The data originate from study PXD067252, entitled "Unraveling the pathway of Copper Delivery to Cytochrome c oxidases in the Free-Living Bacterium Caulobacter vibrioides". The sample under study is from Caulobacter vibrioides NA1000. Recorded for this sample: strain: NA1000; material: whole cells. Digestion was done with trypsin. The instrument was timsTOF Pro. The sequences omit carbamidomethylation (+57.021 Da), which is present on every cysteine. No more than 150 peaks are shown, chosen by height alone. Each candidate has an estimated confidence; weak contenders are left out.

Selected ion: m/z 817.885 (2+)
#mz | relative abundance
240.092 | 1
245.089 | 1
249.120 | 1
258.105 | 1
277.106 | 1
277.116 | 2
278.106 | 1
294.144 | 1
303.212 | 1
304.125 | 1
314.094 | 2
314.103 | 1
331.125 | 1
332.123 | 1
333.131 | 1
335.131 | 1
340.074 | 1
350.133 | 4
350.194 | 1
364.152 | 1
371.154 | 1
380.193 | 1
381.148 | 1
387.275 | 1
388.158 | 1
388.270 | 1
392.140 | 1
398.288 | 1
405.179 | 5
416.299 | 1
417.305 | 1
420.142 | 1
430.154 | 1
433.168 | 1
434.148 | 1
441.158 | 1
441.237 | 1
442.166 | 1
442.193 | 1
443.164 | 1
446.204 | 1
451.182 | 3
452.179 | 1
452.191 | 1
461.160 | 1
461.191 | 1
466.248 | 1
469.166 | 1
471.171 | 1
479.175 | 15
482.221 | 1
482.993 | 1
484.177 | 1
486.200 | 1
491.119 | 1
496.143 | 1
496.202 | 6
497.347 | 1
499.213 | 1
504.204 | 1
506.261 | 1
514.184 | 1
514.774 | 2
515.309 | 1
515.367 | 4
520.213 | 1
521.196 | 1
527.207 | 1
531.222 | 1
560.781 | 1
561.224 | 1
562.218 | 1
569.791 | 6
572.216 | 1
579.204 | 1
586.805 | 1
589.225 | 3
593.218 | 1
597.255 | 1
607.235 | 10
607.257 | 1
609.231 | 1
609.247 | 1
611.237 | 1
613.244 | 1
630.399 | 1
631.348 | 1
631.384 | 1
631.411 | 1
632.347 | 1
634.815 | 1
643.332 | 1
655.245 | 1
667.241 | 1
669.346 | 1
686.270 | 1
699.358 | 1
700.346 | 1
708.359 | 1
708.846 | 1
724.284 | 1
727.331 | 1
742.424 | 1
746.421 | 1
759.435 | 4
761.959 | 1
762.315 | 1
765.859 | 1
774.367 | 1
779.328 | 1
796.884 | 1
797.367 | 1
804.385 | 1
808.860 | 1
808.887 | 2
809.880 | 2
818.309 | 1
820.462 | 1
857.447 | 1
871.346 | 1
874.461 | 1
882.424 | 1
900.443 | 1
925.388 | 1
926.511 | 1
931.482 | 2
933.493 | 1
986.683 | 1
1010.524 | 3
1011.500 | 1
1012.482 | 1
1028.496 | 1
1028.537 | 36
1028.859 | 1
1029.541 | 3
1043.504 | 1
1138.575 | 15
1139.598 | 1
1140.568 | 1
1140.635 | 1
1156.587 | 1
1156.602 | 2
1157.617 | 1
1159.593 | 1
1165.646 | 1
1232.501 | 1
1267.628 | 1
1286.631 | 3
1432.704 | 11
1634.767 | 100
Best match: SDFEQPGDEDVLRK
Assignment confidence: 0.99
Modified residues: none | Calculated monoisotopic mass: 1633.7584 Da | Bonds covered: 12 of 13 | Protein's organism: Caulobacter vibrioides | Precursor neutral mass: 1633.755 Da
Identified fragments:
303.212	y2+
416.299	y3+
515.367	y4+
630.399	y5+
759.435	y6+
874.461	y7+
931.482	y8+
466.248	y8++
1028.537	y9+
514.774	y9++
1156.602	y10+
643.332	y11++
1432.704	y12+
774.367	y13++
350.133	b3+
479.175	b4+
607.235	b5+
398.288	y3-H2O+
857.447	y7-NH3+
1010.524	y9-H2O+
1011.500	y9-NH3+
506.261	y9-NH3++
1138.575	y10-H2O+
569.791	y10-H2O++
1267.628	y11-H2O+
634.815	y11-NH3++
765.859	y13-NH3++
332.123	b3-H2O+
461.160	b4-H2O+
589.225	b5-H2O+
686.270	b6-H2O+
451.182	a4+
808.887	p-H2O++
1634.767	p+
277.116	int FE
405.179	int FEQ
613.244	int PGDEDV
1029.541	y9+ isotope